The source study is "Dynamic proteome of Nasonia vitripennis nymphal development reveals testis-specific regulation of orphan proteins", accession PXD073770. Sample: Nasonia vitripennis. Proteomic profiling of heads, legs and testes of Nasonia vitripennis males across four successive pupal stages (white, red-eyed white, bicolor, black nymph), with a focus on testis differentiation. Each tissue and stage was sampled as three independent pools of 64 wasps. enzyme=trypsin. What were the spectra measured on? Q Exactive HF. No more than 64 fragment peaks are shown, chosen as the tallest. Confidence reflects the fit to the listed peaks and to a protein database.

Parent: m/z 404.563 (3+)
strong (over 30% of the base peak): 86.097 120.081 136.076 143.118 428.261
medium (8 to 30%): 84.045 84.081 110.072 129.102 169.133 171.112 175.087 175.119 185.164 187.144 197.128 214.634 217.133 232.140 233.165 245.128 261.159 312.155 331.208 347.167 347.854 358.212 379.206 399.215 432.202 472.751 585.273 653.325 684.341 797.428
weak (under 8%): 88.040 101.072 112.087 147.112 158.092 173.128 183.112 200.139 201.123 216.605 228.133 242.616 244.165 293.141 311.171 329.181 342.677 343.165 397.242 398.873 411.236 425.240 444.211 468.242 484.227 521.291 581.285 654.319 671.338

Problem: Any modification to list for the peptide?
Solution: None.

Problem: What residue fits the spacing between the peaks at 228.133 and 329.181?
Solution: Spacing 101.048 -> threonine (T), residue mass 101.048.

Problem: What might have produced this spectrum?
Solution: QVTINDLPVGR
ID confidence: confident, 99%

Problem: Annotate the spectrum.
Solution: y1 at 175.119 | y2 at 232.140 | y3 at 331.208 | y4 at 428.261 | y4 2+ at 214.634 | b2 at 228.133 | b3 at 329.181 | b6 at 671.338 | y1-NH3 at 158.092 | y4-NH3 at 411.236 | b3-H2O at 311.171 | b3-NH3 at 312.155 | b4-NH3 at 425.240 | b6-H2O at 653.325 | a1 at 101.072 | a2 at 200.139 | TIND internal at 444.211 | Q-NH3 immonium at 84.045 | L/I immonium at 86.097 | D immonium at 88.040 | R-NH3 immonium at 112.087
Probable co-eluting peptide: GIPFLVTHDGR (3+, m/z 404.55): b2 at 171.112 | y3 at 347.167 | y4 at 484.227 | y5 at 585.273 | y6 at 684.341 | y7 at 797.428